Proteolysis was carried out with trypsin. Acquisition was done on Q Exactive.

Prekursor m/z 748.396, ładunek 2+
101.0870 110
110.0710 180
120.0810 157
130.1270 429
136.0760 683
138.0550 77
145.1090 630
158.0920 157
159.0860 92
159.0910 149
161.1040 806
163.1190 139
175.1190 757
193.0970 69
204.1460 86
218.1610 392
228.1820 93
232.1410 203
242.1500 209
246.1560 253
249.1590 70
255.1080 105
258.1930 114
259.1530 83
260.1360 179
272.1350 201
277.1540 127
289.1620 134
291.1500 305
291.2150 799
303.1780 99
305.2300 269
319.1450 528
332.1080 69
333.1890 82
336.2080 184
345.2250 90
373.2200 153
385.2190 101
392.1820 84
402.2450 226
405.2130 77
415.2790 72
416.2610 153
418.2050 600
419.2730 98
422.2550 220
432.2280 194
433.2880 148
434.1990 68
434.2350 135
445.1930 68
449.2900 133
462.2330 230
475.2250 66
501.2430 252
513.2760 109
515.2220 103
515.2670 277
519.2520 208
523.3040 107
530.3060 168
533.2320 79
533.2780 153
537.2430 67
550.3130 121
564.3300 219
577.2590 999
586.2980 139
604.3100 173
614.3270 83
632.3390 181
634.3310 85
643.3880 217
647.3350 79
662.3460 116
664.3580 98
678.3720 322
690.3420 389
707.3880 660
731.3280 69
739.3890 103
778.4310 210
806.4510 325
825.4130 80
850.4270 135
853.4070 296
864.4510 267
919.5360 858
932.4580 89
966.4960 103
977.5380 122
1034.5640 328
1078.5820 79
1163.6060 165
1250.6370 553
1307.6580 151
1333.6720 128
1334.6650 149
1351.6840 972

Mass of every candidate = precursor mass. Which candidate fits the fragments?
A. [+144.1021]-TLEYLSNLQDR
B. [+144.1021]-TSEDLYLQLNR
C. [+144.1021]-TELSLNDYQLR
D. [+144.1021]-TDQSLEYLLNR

Candidate B. Matched b and y ions per candidate: 5 for A, 17 for B, 4 for C and 5 for D.

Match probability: 0.99
Fragment ions:
imm. Y	136.08
cleaved tag	145.11
y1-NH3	158.09
y1	175.12
a1	218.16
b1	246.16
y2-NH3	272.14
y2	289.16
int. SED	332.11
b2	333.19
y3-NH3	385.22
int. DLY	392.18
y3	402.25
int. YLQ	405.21
a3	434.24
int. SEDL	445.19
b3	462.23
y4-NH3	513.28
y4	530.31
b4	577.26
y5	643.39
a5	662.35
b5	690.34
parent-H2O(2+)	739.39
y6	806.45
a6	825.41
b6	853.41
y7	919.54
b7	966.50
y8	1034.56
y9	1163.61
y10	1250.64